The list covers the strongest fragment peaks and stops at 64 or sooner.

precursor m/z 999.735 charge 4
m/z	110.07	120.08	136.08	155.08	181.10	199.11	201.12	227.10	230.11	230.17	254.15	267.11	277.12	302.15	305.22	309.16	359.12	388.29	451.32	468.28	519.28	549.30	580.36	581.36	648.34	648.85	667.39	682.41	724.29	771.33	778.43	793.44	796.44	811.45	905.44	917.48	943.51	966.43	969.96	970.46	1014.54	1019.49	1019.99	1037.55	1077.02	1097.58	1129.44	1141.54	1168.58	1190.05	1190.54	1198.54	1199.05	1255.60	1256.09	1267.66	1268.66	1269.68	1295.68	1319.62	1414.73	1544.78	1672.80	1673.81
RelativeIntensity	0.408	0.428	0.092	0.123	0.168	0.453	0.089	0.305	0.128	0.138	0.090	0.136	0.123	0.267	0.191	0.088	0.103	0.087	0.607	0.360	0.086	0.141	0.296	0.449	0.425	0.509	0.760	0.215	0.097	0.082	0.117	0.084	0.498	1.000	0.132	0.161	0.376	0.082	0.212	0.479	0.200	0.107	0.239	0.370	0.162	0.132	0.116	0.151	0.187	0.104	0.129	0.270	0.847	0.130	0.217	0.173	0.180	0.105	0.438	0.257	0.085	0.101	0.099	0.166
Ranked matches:
#1 (+304.21)-YITEPEMVFEEHEVNEDIQPM(+15.99)TAFESEK(+304.21) (0.99)
PTMs: a TMTpro tag on the N-terminus, oxidation on M21 and a TMTpro tag on K28
Chemical formula: C164[13C]14H269N35[15N]4O60S2
Theoretical neutral mass: 3994.8989 Da
Explained intensity: 68%
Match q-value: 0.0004
Order not fixed by the main ion series: P5-E6, N15-D17, I18-T22
Fragment matches: y1 = 451.32; y2 = 580.36; y3 = 667.39; y4 = 796.44; y5 = 943.51; y6 = 1014.54; b1 = 468.28; b2 = 581.36; b3 = 682.41; b4 = 811.45; b6 = 1037.55; b7 = 1168.58; b8 = 1267.66; b9 = 1414.73; b11 = 1672.80; b12++ = 905.44; b13++ = 969.96; b14++ = 1019.49; b17++ = 1198.54; y4-H2O = 778.43; y7-H2O = 1097.58; y7-H2O++ = 549.30; y9-CH4SO = 1295.68; b4-H2O = 793.44; EP-CO internal = 199.11; EP internal = 227.10; EH internal = 267.11; FE internal = 277.12; NED internal = 359.12; imm H = 110.07; imm F = 120.08; imm Y = 136.08; cleaved tag = 305.22; b13++ isotope = 970.46; b14++ isotope = 1019.99; b8 isotope = 1268.66; b11 isotope = 1673.81

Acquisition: The sample analysed here came from Homo sapiens. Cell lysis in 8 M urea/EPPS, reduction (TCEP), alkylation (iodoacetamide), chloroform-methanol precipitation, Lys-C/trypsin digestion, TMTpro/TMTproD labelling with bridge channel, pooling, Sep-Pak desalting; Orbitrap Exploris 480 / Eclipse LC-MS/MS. Recorded for this sample: material: cells. Enzyme used for proteolysis: trypsin. Note that fragmentation was by HCD.